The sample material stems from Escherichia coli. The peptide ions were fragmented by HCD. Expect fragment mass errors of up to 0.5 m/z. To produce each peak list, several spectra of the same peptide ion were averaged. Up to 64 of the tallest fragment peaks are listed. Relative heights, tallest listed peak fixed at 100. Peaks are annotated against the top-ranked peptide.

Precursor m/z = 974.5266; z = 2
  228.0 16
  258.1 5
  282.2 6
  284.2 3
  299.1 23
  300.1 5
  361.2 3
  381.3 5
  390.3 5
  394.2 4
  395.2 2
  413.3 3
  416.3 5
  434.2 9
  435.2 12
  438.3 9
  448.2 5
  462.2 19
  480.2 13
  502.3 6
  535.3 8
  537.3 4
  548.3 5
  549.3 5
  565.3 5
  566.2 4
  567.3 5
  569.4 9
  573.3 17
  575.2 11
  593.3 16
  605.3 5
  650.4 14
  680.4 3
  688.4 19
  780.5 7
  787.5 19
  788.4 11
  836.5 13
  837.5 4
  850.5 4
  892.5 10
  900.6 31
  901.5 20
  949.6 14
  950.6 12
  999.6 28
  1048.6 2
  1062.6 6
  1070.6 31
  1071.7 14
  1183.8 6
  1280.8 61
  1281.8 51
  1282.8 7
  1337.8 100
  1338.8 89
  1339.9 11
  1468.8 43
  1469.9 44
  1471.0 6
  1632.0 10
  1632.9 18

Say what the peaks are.
b3-H2O+	228.0
y2-H2O+	258.1
b4-H2O+	299.1
b5-H2O+	462.2
b5+	480.2
y4+	502.3
y5+	573.3
b6-H2O+	593.3
b7-H2O+	650.4
y6+	688.4
y7+	787.5
y7+ isotope	788.4
y8+	900.6
y8+ isotope	901.5
b10+	949.6
y9+	999.6
b11+	1048.6
y10+	1070.6
y10+ isotope	1071.7
y11+	1183.8
y12+	1280.8
y12+ isotope	1281.8
y13+	1337.8
y13+ isotope	1338.8
y14+	1468.8
y14+ isotope	1469.9
y15+	1632.0

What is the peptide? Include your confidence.
GTSAYMGPIAVLVDAIIEK
Confidence: secure

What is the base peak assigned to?
You are looking at y13+ at m/z 1337.8, which corresponds to the last 13 residues (GPIAVLVDAIIEK), charge 1+.

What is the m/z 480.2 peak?
m/z 480.2 represents b5+, namely the first 5 residues (GTSAY), charge 1+.